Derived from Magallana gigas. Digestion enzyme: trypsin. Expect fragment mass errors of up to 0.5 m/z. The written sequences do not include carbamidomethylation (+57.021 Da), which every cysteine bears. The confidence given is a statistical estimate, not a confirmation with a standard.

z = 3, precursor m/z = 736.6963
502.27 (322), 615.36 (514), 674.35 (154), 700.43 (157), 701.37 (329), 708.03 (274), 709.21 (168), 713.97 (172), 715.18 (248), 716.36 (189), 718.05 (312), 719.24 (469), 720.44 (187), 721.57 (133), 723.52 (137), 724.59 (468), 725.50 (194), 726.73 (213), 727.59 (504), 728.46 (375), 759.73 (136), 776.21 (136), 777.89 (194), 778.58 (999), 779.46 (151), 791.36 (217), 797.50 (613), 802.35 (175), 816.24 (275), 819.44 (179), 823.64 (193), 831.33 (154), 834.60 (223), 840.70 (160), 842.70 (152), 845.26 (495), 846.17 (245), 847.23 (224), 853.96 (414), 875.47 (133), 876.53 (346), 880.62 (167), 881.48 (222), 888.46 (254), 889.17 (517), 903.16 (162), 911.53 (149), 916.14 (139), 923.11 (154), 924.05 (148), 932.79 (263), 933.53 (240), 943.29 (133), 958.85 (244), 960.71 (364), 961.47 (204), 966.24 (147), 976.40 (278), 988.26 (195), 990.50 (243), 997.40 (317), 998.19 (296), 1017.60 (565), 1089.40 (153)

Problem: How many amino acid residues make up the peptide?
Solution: It has 18 residues.

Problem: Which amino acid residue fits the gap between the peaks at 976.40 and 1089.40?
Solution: Between the peaks lies a gap of 113.00, matching leucine or isoleucine (L/I), for which the residue mass is 113.08.

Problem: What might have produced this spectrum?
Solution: EM[+15.9949]QLEEAEIEDFIIDVLR (99%)

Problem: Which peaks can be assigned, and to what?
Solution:
502.27	y_4
615.36	y_5
875.47	y_7
990.50	y_8
776.21	b_6
976.40	b_8
1089.40	b_9
797.50	b_13(2+)
853.96	b_14(2+)
911.53	b_15(2+)
1017.60	b_17(2+)

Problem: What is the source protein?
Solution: Eukaryotic translation initiation factor 3 subunit M (A0A8W8MYJ5), residues 304 to 321 (other genes whose proteins hold it: 3).